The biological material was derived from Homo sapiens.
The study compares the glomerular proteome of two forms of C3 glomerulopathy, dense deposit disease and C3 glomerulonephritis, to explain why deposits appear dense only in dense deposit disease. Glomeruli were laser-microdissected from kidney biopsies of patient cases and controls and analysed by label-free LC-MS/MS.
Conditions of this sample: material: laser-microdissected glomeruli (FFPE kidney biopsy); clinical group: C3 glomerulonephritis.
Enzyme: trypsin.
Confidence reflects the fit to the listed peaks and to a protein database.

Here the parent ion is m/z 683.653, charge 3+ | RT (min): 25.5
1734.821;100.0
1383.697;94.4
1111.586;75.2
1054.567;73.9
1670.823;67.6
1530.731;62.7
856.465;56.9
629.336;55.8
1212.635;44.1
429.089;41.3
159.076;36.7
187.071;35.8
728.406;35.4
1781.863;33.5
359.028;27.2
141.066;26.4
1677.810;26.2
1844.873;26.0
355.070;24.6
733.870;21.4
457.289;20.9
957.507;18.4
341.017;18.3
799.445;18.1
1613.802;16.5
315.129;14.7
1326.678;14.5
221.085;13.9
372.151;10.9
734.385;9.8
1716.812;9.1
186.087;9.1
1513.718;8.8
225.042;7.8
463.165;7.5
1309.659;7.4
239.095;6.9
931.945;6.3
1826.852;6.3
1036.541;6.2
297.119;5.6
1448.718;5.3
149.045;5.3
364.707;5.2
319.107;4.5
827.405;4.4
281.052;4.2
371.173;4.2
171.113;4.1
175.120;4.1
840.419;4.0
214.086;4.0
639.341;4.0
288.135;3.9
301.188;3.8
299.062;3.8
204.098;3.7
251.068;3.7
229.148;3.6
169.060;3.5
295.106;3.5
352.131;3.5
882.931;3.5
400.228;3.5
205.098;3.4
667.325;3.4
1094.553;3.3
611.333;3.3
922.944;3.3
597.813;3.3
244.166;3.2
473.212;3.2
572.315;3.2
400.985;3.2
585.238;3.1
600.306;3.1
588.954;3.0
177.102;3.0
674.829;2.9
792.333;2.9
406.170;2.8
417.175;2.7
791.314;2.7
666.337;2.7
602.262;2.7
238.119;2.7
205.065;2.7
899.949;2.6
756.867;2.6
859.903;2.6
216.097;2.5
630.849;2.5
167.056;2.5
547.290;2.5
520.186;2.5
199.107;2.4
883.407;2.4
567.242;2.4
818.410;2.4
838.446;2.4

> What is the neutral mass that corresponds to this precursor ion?
The calculation (m/z − 1.00728) × 3 returns 2047.937 Da.

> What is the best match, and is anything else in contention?
GEQGFM(+15.99)GNTGPTGAVGDRGPK, probability 99%

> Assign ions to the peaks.
159.076 a2; 169.060 b2-18; 171.113 int(AV); 177.102 int(GF-28); 186.087 int(QG); 187.071 b2; 199.107 int(PT); 205.065 int(M(+15.99)G); 205.098 int(GF); 216.097 int(NT); 229.148 y4^2; 244.166 y2; 297.119 b3-18; 301.188 y3; 315.129 b3; 319.107 int(M(+15.99)GN); 352.131 int(GFM(+15.99)); 364.707 y7^2; 372.151 b4; 400.228 y8^2; 457.289 y4; 547.290 y12-18^2; 572.315 y5; 597.813 y13-18^2; 602.262 b6-64; 611.333 y6-18; 629.336 y6; 728.406 y7; 756.867 y16-18^2; 799.445 y8; 838.446 y9-18; 856.465 y9; 899.949 y19-64^2; 922.944 y19-18^2; 931.945 y19^2; 957.507 y10; 1054.567 y11; 1094.553 y12-17; 1111.586 y12; 1212.635 y13; 1309.659 y14-17; 1326.678 y14; 1383.697 y15; 1513.718 y16-17; 1530.731 y16; 1613.802 y17-64; 1670.823 y18-64; 1677.810 y17; 1716.812 y18-18; 1734.821 y18; 1844.873 y19-18

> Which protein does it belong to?
Collagen alpha-2(IV) chain (COL4A2, P08572), residues 1350 to 1370.

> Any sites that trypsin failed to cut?
Missed cleavages: 1; C-terminal to R18.

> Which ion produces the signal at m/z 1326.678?
It is y14 at m/z 1326.678: the last 14 residues (NTGPTGAVGDRGPK), charge 1+.